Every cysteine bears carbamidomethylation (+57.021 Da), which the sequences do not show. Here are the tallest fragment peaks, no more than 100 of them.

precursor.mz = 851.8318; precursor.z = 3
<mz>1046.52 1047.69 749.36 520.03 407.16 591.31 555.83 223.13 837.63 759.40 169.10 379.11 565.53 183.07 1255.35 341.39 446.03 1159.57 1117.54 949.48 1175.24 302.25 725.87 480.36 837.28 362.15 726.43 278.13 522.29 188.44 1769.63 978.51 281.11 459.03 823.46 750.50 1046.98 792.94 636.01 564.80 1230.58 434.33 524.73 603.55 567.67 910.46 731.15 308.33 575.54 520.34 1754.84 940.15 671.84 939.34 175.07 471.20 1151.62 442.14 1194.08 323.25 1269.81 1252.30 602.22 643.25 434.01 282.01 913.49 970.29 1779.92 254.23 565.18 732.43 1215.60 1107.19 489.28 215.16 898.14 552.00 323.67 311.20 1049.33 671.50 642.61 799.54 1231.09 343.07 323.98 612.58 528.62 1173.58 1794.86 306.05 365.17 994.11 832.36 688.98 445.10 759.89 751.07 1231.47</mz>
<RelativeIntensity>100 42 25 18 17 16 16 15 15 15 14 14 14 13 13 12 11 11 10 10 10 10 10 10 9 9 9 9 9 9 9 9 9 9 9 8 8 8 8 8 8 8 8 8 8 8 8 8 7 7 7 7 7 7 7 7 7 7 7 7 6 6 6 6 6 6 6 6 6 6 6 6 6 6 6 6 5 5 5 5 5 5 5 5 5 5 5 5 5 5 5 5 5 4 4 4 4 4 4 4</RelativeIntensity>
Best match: APAPPLVLPPKELALPLFSPATASR
How sure: 0.90
Molecular formula: C121H197N29O31
Theoretical neutral mass: 2552.4730 Da
Precursor error: +0.2 ppm
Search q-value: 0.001
Species: Homo sapiens
Precursor neutral mass: 2552.474 Da
What each peak is: 169.10 = b(2)+, 175.07 = y(1)+, 602.22 = y(6)+, 688.98 = b(14)-H2O++, 759.40 = b(8)+, 898.14 = y(17)++, 949.48 = y(9)+, 1046.52 = y(10)+, 1159.57 = y(11)+, 1230.58 = y(12)+, 1794.86 = y(17)+

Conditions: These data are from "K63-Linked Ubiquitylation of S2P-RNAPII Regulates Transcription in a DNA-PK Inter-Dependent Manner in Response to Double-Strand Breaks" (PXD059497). Species of origin: Homo sapiens. Conditions of this sample: strain: U2OS; material: cell lysate immunoprecipitate; treatment: neocarzinostatin; time: 2 h; antibody: control IgG; extract: immunoprecipitation, on-bead digestion. The protease here was trypsin. For these measurements the instrument was Orbitrap Fusion Lumos and fragmentation was done by HCD. The fragment scans are low resolution (about ±0.5 m/z).